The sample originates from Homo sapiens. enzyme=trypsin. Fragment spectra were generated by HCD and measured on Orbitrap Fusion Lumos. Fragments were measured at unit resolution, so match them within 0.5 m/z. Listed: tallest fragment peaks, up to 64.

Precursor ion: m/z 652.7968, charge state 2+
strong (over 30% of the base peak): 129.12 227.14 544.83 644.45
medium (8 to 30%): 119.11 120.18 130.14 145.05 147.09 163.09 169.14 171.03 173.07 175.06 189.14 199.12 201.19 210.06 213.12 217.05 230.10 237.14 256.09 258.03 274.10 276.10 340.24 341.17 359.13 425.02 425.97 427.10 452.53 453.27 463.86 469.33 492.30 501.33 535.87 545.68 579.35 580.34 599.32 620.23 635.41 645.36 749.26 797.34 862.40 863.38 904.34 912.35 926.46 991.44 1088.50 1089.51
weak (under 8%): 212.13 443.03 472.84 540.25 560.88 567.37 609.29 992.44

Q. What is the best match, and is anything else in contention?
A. TDPELEKEAEGS
Confidence: near certain

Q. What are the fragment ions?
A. 145.05 is y2-H2O, 163.09 is y2, 189.14 is a2, 199.12 is b2-H2O, 217.05 is b2, 274.10 is y3-H2O, 443.03 is b4, 492.30 is y5, 544.83 is y10^2, 620.23 is y6, 749.26 is y7, 862.40 is y8, 863.38 is y8 iso1, 991.44 is y9, 992.44 is y9 iso1, 1088.50 is y10, 1089.51 is y10 iso1

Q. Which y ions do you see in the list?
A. y2, y5, y6, y7, y8, y9 and y10.

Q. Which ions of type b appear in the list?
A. b2 and b4.

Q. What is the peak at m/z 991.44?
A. mz=991.44; ion=y9; description=the last 9 residues (ELEKEAEGS), charge 1+